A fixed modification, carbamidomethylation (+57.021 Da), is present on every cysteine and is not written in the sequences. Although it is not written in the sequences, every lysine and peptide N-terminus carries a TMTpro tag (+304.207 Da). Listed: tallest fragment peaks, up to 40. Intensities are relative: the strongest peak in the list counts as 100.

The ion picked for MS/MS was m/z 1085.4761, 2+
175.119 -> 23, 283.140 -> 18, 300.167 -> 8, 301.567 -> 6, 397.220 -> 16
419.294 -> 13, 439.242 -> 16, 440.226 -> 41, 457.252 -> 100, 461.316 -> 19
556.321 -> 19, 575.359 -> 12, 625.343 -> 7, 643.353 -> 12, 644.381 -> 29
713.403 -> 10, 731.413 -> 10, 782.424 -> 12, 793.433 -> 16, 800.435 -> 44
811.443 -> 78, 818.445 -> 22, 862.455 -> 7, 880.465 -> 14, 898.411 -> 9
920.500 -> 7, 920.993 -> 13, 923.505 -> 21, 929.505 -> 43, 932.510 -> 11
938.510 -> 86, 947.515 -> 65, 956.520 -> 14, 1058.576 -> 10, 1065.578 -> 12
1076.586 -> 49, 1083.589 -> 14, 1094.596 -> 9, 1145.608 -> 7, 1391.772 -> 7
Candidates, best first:
- RNS(ph)SS(ph)PVS(ph)PASVPGQR (65%)
- RNSS(ph)S(ph)PVS(ph)PASVPGQR (30%)
Localization is not certain.
Protein match: Probable E3 ubiquitin-protein ligase IRF2BPL (Irf2bpl, Q8K3X4); Protein positions: 634-649
Fragment annotation for the leading candidate: y1+ at 175.12, y4+ at 457.25, y5+ at 556.32, y6+ at 643.35, y8+ at 811.44, b1+ at 461.32, b2+ at 575.36, y4-H2O+ at 439.24, y4-NH3+ at 440.23, y6-H2O+ at 625.34, y8-H2O+ at 793.43, y8-H2O++ at 397.22, y9-H3PO4+ at 880.47, y11-H3PO4+ at 1076.59, b3-H3PO4+ at 644.38, b4-H3PO4+ at 731.41, b5-H3PO4+ at 898.41, PGQ internal at 283.14

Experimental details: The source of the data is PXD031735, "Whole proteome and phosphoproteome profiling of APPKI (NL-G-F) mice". The analysed material came from Mus musculus. Recorded for this sample: material: brain. Cleavage enzyme: trypsin. Fragmentation: HCD; instrument: Q Exactive HF.